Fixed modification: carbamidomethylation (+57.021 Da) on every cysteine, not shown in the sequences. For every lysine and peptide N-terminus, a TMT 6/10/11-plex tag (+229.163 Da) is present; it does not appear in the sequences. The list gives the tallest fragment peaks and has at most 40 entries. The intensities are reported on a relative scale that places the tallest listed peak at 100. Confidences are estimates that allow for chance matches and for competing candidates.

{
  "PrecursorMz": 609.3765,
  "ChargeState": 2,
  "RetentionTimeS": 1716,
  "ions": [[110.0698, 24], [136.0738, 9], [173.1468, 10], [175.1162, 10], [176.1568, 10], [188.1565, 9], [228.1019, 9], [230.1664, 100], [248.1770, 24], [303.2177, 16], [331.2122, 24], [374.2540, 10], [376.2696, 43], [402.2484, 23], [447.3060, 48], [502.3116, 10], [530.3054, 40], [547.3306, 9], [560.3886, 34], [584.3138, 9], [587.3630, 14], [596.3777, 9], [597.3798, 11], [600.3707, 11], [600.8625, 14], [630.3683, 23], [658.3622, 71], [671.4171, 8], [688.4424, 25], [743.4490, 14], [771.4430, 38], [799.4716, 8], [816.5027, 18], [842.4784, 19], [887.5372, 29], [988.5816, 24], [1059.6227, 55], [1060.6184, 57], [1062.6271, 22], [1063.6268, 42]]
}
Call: TAQQIAK
Assignment confidence: 0.99
Close rivals: -
Modified residues: only the fixed ones | Chemical formula: C48[13C]8H98N12[15N]2O15 | Theoretical neutral mass: 1216.7545 Da | Explained intensity: 64% | Bonds covered: 6 of 6 | Stretches of unproven order: none
Assignments: 230.1664 -> intact tag, 303.2177 -> a1, 331.2122 -> b1, 374.2540 -> a2, 376.2696 -> y1, 402.2484 -> b2, 447.3060 -> y2, 502.3116 -> a3, 530.3054 -> b3, 560.3886 -> y3, 600.3707 -> parent-H2O++, 600.8625 -> parent-NH3++, 630.3683 -> a4, 658.3622 -> b4, 671.4171 -> y4-NH3, 688.4424 -> y4, 743.4490 -> a5, 771.4430 -> b5, 799.4716 -> y5-NH3, 816.5027 -> y5, 842.4784 -> b6, 887.5372 -> y6

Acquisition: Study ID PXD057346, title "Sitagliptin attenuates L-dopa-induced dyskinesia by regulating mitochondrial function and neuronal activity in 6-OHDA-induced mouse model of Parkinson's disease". The sample comes from Mus musculus. The sample: run type: fraction series; material: striatum; mixed conditions: vehicle + L-dopa and sitagliptin + L-dopa; fraction: fraction 01. Digestion: trypsin. MS/MS on Orbitrap Exploris 240, fragmentation by HCD.